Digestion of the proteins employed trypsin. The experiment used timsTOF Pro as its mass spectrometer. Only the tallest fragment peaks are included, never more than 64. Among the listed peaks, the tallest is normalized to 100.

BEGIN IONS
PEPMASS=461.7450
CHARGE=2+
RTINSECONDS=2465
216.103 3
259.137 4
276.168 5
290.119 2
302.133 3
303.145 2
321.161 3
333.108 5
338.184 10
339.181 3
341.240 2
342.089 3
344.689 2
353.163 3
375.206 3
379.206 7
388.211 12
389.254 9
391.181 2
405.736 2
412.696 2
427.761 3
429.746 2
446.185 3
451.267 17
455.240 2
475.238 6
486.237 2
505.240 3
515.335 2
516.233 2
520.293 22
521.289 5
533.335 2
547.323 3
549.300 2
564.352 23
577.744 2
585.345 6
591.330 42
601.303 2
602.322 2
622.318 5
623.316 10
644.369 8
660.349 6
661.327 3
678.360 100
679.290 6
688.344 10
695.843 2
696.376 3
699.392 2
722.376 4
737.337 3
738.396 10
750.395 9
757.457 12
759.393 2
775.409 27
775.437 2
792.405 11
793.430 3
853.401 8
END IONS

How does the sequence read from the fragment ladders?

The neutral mass is 921.475 Da for the 2+ precursor at m/z 461.7450.

Take water plus a proton (19.018) as the start and read the y series from the C-terminus:
y2 276.168: +257.150 = a gap (could be E + K, or R + T, in either order)
y3 389.254: +113.086 = L/I
y4 520.293: +131.039 = M
y5 591.330: +71.037 = A
y6 678.360: +87.030 = S
y7 775.409: +97.049 = P
Delta mass, final y ion to intact peptide (MH+): 147.07 = F

These singly charged ions give only part of the sequence: FPSAML{257.150}. Read L as L or I.

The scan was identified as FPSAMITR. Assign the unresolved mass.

TR accounts for the 257.150 gap (calc. 257.149).
The peptide's calculated mass is 921.474 Da.

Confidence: high
Fragment assignments: y2-NH3 = 259.137; y2 = 276.168; SAM internal = 290.119; y7-H2O++ = 379.206; y7++ = 388.211; y3 = 389.254; b5-H2O = 516.233; y4 = 520.293; y5 = 591.330; PSAMIT internal = 601.303; y6-H2O = 660.349; y6-NH3 = 661.327; y6 = 678.360; y7 = 775.409